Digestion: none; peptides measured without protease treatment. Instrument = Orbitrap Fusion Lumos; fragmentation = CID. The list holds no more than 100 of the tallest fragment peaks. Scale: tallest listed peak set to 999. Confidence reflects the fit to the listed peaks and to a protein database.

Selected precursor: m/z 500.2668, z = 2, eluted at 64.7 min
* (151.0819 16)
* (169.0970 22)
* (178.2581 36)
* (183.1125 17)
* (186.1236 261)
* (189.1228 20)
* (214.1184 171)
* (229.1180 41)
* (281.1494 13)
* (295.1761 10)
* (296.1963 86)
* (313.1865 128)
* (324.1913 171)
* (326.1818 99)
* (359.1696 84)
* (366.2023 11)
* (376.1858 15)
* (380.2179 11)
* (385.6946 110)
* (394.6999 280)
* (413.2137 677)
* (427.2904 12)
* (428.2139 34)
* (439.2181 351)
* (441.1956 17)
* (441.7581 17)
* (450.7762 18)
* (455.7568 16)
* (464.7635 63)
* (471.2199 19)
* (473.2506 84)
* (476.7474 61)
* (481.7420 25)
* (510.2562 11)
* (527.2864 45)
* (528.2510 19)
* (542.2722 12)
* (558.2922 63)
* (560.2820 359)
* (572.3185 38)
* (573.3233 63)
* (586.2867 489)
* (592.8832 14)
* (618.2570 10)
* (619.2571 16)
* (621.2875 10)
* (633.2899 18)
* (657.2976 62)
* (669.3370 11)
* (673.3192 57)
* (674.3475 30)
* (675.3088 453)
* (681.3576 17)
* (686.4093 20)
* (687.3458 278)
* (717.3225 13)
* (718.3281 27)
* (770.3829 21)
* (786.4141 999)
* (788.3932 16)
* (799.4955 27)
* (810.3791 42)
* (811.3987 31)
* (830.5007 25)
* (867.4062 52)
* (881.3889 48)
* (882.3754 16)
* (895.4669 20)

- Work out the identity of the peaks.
  a2 = 186.1236, y2 = 189.1228, b2 = 214.1184, b3-18 = 295.1761, b3 = 313.1865, y3 = 326.1818, b4 = 428.2139, y4 = 473.2506, b5-17 = 510.2562, b5 = 527.2864, y5 = 572.3185, y6-18 = 669.3370, b6 = 674.3475, y6 = 687.3458, y7 = 786.4141

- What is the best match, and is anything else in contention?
  #1 NVVDVFHAV: 99%
Likely co-fragmented peptide: DAANVM[+15.9949]VYV, charge 2, m/z 499.24; its peaks: y2 = 281.1494, y3 = 380.2179, b5 = 471.2199, b6 = 618.2570, b7 = 717.3225, y7 = 811.3987